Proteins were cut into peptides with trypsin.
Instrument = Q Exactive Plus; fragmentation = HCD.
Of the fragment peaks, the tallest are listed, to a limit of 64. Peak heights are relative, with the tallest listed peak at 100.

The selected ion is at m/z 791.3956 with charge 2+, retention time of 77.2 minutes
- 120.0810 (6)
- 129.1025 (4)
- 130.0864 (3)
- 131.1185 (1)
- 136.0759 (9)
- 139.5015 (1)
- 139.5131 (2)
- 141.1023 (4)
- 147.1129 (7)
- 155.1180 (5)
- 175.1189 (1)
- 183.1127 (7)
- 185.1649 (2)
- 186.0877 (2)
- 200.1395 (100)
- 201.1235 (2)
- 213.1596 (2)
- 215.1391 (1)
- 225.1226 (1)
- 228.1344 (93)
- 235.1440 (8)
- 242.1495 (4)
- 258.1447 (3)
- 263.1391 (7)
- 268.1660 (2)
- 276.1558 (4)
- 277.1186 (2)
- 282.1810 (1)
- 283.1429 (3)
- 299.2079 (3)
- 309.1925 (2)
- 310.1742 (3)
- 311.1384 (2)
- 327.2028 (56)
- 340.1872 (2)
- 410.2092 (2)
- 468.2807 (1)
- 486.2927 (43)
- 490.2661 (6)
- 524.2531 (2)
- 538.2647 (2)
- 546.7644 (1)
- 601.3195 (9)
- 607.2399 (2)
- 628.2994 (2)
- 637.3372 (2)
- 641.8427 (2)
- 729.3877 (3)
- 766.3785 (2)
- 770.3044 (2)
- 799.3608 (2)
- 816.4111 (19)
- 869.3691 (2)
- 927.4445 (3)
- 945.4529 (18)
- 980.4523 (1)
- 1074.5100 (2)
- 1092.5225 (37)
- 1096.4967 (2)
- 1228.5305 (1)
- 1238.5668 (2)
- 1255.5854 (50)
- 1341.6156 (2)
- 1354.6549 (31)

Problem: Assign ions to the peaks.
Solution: 147.1129 = y1; 276.1558 = y2; 486.2927 = y4; 601.3195 = y5; 816.4111 = y7; 945.4529 = y8; 1092.5225 = y9; 546.7644 = y9^2+; 1255.5854 = y10; 628.2994 = y10^2+; 1354.6549 = y11; 228.1344 = b2; 327.2028 = b3; 490.2661 = b4; 637.3372 = b5; 766.3785 = b6; 1096.4967 = b9; 129.1025 = y1-18; 130.0864 = y1-17; 258.1447 = y2-18; 468.2807 = y4-18; 927.4445 = y8-18; 1074.5100 = y9-18; 1238.5668 = y10-17; 309.1925 = b3-18; 310.1742 = b3-17; 200.1395 = a2; 299.2079 = a3; 185.1649 = internal IV-28; 213.1596 = internal IV; 235.1440 = internal VY-28; 263.1391 = internal VY; 277.1186 = internal FE; 283.1429 = internal YF-28; 311.1384 = internal YF; 340.1872 = internal PIE; 410.2092 = internal VYF; 120.0810 = immonium F; 136.0759 = immonium Y

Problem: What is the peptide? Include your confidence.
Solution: NIVYFESQDPIEK (99%)